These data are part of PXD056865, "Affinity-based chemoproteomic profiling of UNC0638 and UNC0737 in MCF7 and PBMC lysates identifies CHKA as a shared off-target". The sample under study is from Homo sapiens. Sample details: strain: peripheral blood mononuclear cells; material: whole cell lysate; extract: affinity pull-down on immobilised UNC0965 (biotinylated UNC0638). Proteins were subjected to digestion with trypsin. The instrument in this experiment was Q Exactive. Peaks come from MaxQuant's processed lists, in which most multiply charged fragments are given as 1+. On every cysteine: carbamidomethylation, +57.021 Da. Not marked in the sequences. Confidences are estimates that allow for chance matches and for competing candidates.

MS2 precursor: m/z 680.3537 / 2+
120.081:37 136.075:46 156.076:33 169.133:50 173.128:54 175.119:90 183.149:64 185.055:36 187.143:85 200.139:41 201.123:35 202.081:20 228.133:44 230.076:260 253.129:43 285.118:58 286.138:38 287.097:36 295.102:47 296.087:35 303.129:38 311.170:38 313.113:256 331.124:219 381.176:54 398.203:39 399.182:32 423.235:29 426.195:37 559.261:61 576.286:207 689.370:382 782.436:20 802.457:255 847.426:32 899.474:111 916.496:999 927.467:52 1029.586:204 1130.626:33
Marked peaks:
175.119  y1
423.235  y3
576.286  y4
689.370  y5
802.457  y6
916.496  y7
1029.586  y8
1130.626  y9
230.076  b2
331.124  b3
559.261  y4-NH3
899.474  y7-NH3
313.113  b3-H2O
426.195  b4-H2O
202.081  a2
303.129  a3
200.139  internal IN-CO
228.133  internal IN
120.081  immonium F
Proposed sequence: DNTINLIH(ox)TFR, strong
PTMs: oxidation on H8 | Calculated mass: 1358.6943 Da | Precursor mass error: -1.0 ppm | Backbone bonds with an ion: 8 of 10 | Protein match: Actin-related protein 2/3 complex subunit 2 (ARPC2, O15144) | Protein positions: 238-248 | Organism: Homo sapiens | Measured neutral mass: 1358.693 Da | Order not fixed by the main ion series: D1-N2, T9-F10